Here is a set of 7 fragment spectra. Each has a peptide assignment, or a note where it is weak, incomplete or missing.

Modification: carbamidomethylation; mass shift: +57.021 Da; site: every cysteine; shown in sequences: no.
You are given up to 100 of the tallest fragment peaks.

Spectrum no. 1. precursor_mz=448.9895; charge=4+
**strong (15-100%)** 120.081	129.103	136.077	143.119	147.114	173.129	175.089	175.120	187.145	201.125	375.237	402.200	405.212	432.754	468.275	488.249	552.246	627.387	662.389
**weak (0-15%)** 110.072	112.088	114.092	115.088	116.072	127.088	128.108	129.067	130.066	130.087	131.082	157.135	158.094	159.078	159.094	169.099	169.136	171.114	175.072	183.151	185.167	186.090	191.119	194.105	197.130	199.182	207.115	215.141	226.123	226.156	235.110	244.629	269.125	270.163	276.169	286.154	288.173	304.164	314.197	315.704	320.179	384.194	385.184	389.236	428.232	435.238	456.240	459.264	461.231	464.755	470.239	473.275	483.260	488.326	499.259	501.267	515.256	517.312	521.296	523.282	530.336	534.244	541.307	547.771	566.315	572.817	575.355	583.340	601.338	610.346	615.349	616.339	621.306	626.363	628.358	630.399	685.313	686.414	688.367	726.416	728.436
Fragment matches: 175.120 -> y(1) +R | 304.164 -> y(2) +E | 405.212 -> y(3) +T | 552.246 -> y(4) +M[Oxidation] | 402.200 -> b(4) | 501.267 -> b(5) +V | 726.416 -> b(7) +PK | 464.755 -> b(8)++ +W[Oxidation] | 521.296 -> b(9)++ +I | 158.094 -> y(1)-NH3 | 286.154 -> y(2)-H2O | 194.105 -> y(3)-H2O++ | 488.249 -> y(4)-CH4SO | 534.244 -> y(4)-H2O | 601.338 -> y(5)-CH4SO | 688.367 -> y(6)-CH4SO | 169.099 -> b(2)-NH3 | 384.194 -> b(4)-H2O | 483.260 -> b(5)-H2O | 456.240 -> b(8)-NH3++ | 473.275 -> a(5) | 112.088 -> imm R-NH3 | 159.094 -> imm W
Candidate: KGTDVPKW[Oxidation]ISIM[Oxidation]TER
Probability: 0.70
Precursor neutral mass: 1791.929 Da

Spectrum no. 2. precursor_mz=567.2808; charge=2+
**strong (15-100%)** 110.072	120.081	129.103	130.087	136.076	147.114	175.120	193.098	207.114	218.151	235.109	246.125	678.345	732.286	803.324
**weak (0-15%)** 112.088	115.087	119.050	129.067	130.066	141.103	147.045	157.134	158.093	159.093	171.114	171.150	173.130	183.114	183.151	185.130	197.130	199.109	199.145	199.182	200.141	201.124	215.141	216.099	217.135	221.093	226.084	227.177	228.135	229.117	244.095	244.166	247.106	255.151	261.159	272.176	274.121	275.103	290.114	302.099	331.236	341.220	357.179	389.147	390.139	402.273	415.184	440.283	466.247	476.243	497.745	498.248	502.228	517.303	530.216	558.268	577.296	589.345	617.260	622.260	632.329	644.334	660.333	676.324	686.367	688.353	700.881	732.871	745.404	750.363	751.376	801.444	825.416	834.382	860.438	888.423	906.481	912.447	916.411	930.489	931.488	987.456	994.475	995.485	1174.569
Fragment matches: 147.114 -> y(1) +K | 218.151 -> y(2) +A | 331.236 -> y(3) +I | 402.273 -> y(4) +A | 517.303 -> y(5) +D | 632.329 -> y(6) +D | 389.147 -> b(3) +QYD[Dehydrated] | 502.228 -> b(4) +I | 617.260 -> b(5) +D | 732.286 -> b(6) +D | 803.324 -> b(7) +A | 916.411 -> b(8) +I | 987.456 -> b(9) +A | 129.103 -> y(1)-H2O | 130.087 -> y(1)-NH3 | 200.141 -> y(2)-H2O | 201.124 -> y(2)-NH3 | 274.121 -> b(2)-H2O | 275.103 -> b(2)-NH3 | 302.099 -> DDA internal | 415.184 -> IDDA internal | 136.076 -> imm Y
Candidate: QYD[Dehydrated]IDDAIAK
Probability: 0.80
Precursor neutral mass: 1132.547 Da

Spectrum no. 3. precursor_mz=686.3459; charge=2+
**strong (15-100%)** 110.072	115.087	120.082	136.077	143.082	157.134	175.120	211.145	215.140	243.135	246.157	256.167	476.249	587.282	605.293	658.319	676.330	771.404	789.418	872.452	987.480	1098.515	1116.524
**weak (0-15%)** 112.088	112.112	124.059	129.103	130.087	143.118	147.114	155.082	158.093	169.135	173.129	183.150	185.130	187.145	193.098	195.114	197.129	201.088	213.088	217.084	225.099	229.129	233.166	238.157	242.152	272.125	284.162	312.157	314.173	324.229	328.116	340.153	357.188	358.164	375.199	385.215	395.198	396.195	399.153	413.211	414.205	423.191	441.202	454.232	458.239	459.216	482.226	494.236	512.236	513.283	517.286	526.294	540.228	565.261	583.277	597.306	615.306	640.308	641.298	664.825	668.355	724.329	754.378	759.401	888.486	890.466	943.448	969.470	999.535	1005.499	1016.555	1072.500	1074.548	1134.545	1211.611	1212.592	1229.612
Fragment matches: 175.120 -> y(1) +R | 246.157 -> y(2) +A | 375.199 -> y(3) +E | 476.249 -> y(4) +T | 605.293 -> y(5) +E | 676.330 -> y(6) +A | 789.418 -> y(7) +L | 872.452 -> y(8) +T[Dehydrated] | 987.480 -> y(9) +D | 1116.524 -> y(10) +E | 1229.612 -> y(11) +L | 615.306 -> y(11)++ | 143.082 -> b(2) +AA | 256.167 -> b(3) +L | 583.277 -> b(6) +EDT[Dehydrated] | 158.093 -> y(1)-NH3 | 229.129 -> y(2)-NH3 | 357.188 -> y(3)-H2O | 458.239 -> y(4)-H2O | 587.282 -> y(5)-H2O | 658.319 -> y(6)-H2O | 771.404 -> y(7)-H2O | 969.470 -> y(9)-H2O | 1098.515 -> y(10)-H2O | 1212.592 -> y(11)-NH3 | 238.157 -> b(3)-H2O | 482.226 -> b(5)-H2O | 565.261 -> b(6)-H2O | 115.087 -> a(2) | 157.134 -> AL-CO internal | 169.135 -> T[Dehydrated]L-CO internal | 185.130 -> AL internal | 197.129 -> T[Dehydrated]L internal | 201.088 -> AE internal | 215.140 -> LE-CO internal | 243.135 -> LE internal | 312.157 -> DT[Dehydrated]L internal | 314.173 -> ALE internal | 328.116 -> EDT[Dehydrated] internal | 340.153 -> LED-H2O internal | 358.164 -> LED internal | 441.202 -> LEDT[Dehydrated] internal | 112.088 -> imm R-NH3
Candidate: AALEDT[Dehydrated]LAETEAR
Probability: 0.45
Other contenders: AALED[Dehydrated]TLAETEAR, 0.20; AALEDTLAE[Dehydrated]TEAR, 0.15
Precursor neutral mass: 1370.677 Da

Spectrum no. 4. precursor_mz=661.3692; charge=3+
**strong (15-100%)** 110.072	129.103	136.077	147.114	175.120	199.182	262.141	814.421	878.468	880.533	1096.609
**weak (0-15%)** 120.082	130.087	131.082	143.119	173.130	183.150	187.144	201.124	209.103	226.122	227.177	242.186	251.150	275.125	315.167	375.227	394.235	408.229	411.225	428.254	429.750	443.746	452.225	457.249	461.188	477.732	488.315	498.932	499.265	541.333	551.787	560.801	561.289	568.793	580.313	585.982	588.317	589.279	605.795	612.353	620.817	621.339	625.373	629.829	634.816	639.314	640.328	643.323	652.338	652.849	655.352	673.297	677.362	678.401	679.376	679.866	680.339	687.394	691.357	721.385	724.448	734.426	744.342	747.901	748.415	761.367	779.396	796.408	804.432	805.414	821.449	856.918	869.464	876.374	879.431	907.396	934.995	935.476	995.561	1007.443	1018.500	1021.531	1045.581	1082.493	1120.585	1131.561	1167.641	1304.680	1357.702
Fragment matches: 147.114 -> y(1) +K | 262.141 -> y(2) +D | 375.227 -> y(3) +I | 488.315 -> y(4) +L | 625.373 -> y(5) +H | 724.448 -> y(6) +V | 880.533 -> y(8) +GV | 995.561 -> y(9) +N[Deamidated] | 1096.609 -> y(10) +T | 1167.641 -> y(11) +A | 1304.680 -> y(12) +H | 652.849 -> y(12)++ | 721.385 -> y(13)++ +H | 814.421 -> y(15)++ +AD | 878.468 -> y(16)++ +K | 585.982 -> y(16)+++ | 934.995 -> y(17)++ +L | 227.177 -> b(2) +LL | 541.333 -> b(5) +KAD | 678.401 -> b(6) +H | 408.229 -> b(7)++ +H | 443.746 -> b(8)++ +A | 551.787 -> b(10)++ +TN[Deamidated] | 629.829 -> b(12)++ +GV | 1357.702 -> b(13) +V | 679.376 -> b(13)++ | 747.901 -> b(14)++ +H | 804.432 -> b(15)++ +L | 129.103 -> y(1)-H2O | 130.087 -> y(1)-NH3 | 805.414 -> y(15)-H2O++ | 869.464 -> b(8)-NH3 | 620.817 -> b(12)-H2O++ | 199.182 -> a(2) | 655.352 -> prec-H2O+++ | 209.103 -> HA internal | 242.186 -> LK internal | 251.150 -> HL internal | 275.125 -> HH internal | 315.167 -> KAD internal | 428.254 -> LKAD internal | 452.225 -> KADH internal | 110.072 -> imm H
Candidate: LLKADHHATN[Deamidated]GVVHLIDK
Probability: 0.99
Formula: C88H144N26O26; Calculated mass: 1981.0745 Da; Precursor mass error: +5.7 ppm; Precursor neutral mass: 1981.086 Da

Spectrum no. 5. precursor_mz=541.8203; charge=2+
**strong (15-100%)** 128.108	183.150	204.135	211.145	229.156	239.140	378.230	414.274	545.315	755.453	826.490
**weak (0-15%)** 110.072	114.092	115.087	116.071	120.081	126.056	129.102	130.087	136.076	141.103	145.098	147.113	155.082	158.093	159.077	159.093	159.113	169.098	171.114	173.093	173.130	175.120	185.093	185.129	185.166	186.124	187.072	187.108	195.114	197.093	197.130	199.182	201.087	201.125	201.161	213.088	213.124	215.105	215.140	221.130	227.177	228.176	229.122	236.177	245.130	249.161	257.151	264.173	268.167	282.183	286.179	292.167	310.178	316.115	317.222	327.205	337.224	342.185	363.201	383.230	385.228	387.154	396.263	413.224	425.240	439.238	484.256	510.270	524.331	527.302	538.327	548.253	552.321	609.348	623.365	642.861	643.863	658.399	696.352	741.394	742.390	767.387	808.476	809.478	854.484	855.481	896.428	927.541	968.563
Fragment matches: 147.113 -> y(1) +K | 204.135 -> y(2) +G | 317.222 -> y(3) +L | 414.274 -> y(4) +P | 545.315 -> y(5) +M | 658.399 -> y(6) +L | 755.453 -> y(7) +P | 378.230 -> y(7)++ | 826.490 -> y(8) +A | 927.541 -> y(9) +T | 257.151 -> b(2) +[Acetyl]-IT | 425.240 -> b(4) +AP | 538.327 -> b(5) +L | 129.102 -> y(1)-H2O | 130.087 -> y(1)-NH3 | 186.124 -> y(2)-H2O | 187.108 -> y(2)-NH3 | 396.263 -> y(4)-H2O | 239.140 -> b(2)-H2O | 310.178 -> b(3)-H2O | 128.108 -> a(1) | 229.156 -> a(2) | 141.103 -> AP-CO internal | 145.098 -> TA-CO internal | 155.082 -> TA-H2O internal | 169.098 -> AP internal | 171.114 -> LG internal | 173.093 -> TA internal | 183.150 -> PL-CO internal | 211.145 -> PL internal | 268.167 -> PLG internal | 282.183 -> APL internal | 342.185 -> PLM internal | 383.230 -> TAPL internal | 413.224 -> APLM internal | 439.238 -> PLMP internal | 552.321 -> PLMPL internal | 609.348 -> PLMPLG internal
Candidate: [Acetyl]-ITAPLMPLGK
Probability: 0.90
Formula: C50H87N11O13S; Calculated mass: 1081.6206 Da; Precursor mass error: +5.1 ppm; Precursor neutral mass: 1081.626 Da

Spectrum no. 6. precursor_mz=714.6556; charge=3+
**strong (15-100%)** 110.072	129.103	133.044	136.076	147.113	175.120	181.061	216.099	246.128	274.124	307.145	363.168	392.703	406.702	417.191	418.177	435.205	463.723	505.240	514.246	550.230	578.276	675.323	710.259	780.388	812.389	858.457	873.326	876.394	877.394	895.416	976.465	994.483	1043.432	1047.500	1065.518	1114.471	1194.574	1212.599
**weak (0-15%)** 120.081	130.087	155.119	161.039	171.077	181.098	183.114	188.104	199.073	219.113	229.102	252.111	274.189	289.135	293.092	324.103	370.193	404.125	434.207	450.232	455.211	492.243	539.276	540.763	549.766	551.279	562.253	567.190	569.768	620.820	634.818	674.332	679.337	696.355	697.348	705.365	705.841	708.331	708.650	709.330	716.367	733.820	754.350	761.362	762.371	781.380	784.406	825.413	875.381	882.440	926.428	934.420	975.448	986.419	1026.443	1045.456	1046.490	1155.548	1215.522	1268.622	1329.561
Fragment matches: 147.113 -> y(1) +K | 307.145 -> y(2) +C | 435.205 -> y(3) +Q | 550.230 -> y(4) +D | 710.259 -> y(5) +C | 873.326 -> y(6) +Y | 986.419 -> y(7) +I | 1043.432 -> y(8) +G | 1114.471 -> y(9) +A | 1215.522 -> y(10) +T | 1329.561 -> y(11) +N | 733.820 -> y(12)++ +H | 934.420 -> y(15)++ +KCI | 274.124 -> b(2) +CL | 562.253 -> b(4) +KC | 812.389 -> b(6) +IH | 406.702 -> b(6)++ | 926.428 -> b(7) +N | 463.723 -> b(7)++ | 514.246 -> b(8)++ +T | 549.766 -> b(9)++ +A | 1155.548 -> b(10) +G | 578.276 -> b(10)++ | 1268.622 -> b(11) +I | 634.818 -> b(11)++ | 129.103 -> y(1)-H2O | 130.087 -> y(1)-NH3 | 289.135 -> y(2)-H2O | 417.191 -> y(3)-H2O | 418.177 -> y(3)-NH3 | 455.211 -> b(7)-NH3++ | 505.240 -> b(8)-H2O++ | 540.763 -> b(9)-H2O++ | 569.768 -> b(10)-NH3++ | 133.044 -> a(1) | 246.128 -> a(2) | 708.650 -> prec-NH3+++ | 188.104 -> NT-CO internal | 216.099 -> NT internal | 252.111 -> HN internal | 324.103 -> YC internal | 404.125 -> CDQ internal | 539.276 -> KCIH internal | 567.190 -> YCDQ internal | 110.072 -> imm H | 136.076 -> imm Y
Candidate: CLKCIHNTAGIYCDQCK via the M+1 peak
Probability: 0.99
Formula: C87H141N27O28S4; Calculated mass: 2139.9322 Da; Precursor neutral mass: 2140.945 Da (M+1 peak)

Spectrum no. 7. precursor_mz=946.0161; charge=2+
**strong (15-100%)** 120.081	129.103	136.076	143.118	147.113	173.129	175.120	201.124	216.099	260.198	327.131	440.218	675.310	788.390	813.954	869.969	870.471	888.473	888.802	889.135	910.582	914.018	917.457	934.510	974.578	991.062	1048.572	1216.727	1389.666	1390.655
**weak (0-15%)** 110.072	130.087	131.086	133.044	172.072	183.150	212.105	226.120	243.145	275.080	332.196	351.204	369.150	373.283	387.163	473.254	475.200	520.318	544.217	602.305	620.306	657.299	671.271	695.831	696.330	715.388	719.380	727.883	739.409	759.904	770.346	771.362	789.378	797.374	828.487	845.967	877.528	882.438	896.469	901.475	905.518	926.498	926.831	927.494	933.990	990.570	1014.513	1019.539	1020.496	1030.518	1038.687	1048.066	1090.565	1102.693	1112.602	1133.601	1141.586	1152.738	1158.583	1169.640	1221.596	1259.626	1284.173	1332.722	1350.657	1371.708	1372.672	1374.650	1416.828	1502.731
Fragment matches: 147.113 -> y(1) +K | 260.198 -> y(2) +L | 373.283 -> y(3) +L | 520.318 -> y(4) +M[Oxidation] | 877.528 -> y(7) +PFL | 974.578 -> y(8) +P | 1216.727 -> y(10) +NK | 1416.828 -> y(12) +SL | 845.967 -> y(15)++ +GGC | 201.124 -> b(2) +SL | 475.200 -> b(5) +GGC | 675.310 -> b(7) +SL | 917.457 -> b(9) +NK | 1014.513 -> b(10) +P | 1371.708 -> b(13) +PFL | 129.103 -> y(1)-H2O | 130.087 -> y(1)-NH3 | 910.582 -> y(8)-CH4SO | 813.954 -> y(15)-CH4SO++ | 544.217 -> b(6)-H2O | 657.299 -> b(7)-H2O | 173.129 -> a(2) | 914.018 -> prec-CH4SO++ | 275.080 -> GGC internal | 602.305 -> PPFLM[Oxidation] internal | 715.388 -> PPFLM[Oxidation]L internal | 120.081 -> imm F | 133.044 -> imm C(cam)
Candidate: SLGGCSLNKPPFLM[Oxidation]LLK
Probability: 0.99
Formula: C85H143N21O23S2; Calculated mass: 1890.0107 Da; Precursor mass error: +3.7 ppm; Precursor neutral mass: 1890.018 Da; Peptide ends: one end was not made by the enzyme

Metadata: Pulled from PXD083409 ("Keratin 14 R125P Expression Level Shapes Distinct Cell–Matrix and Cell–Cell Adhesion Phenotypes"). organism=Homo sapiens. The peptides result from digestion with trypsin. Measurements were performed with Q Exactive HF as the instrument.